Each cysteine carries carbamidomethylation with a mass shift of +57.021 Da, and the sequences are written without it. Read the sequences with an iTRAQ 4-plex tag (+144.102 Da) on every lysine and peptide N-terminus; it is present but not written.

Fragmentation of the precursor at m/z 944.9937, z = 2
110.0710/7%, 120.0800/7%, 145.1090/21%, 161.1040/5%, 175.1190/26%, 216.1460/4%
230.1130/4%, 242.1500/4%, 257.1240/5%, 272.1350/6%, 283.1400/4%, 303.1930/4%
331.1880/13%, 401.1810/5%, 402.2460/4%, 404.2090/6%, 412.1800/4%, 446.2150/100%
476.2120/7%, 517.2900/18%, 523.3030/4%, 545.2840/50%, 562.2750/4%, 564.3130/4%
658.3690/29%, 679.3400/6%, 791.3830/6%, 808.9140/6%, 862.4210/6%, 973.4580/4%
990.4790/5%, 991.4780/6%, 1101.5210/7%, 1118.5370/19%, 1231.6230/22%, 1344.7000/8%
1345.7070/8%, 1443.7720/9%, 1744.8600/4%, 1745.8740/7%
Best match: WDVLIQQATQCLNR - very high, 99%
Mods: only the fixed ones | Theoretical neutral mass: 1887.9747 Da | Precursor error: -1.0 ppm | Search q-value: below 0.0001 | Source protein: Heterogeneous nuclear ribonucleoprotein U-like protein 1 (Hnrnpul1, Q8VDM6) | Residues: 478-491 | Taxon: Mus musculus | Observed mass: 1887.973 Da | Stretches of unproven order: T9-Q10, L12-N13
Peak assignments: 446.2150 b2, 545.2840 b3, 658.3690 b4, 175.1190 y1, 1231.6230 y10, 145.1090 cleaved tag, 1118.5370 y9, 517.2900 a3, 331.1880 b1, 1443.7720 y12, 1345.7070 y11 M+1, 1344.7000 y11, 991.4780 y8 M+1, 862.4210 y7, 272.1350 y2-17, 791.3830 y6, 990.4790 y8, 257.1240 QQ internal, 402.2460 y3, 242.1500 IQ internal, 303.1930 a1, 973.4580 y8-17, 230.1130 TQ internal, 562.2750 y4

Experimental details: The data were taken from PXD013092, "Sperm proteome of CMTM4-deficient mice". Derived from Mus musculus. The sample: material: sperm; itraq mix: Cmtm4 knockout and wild type. The protein sample was treated with trypsin for digestion. Recorded on Q Exactive.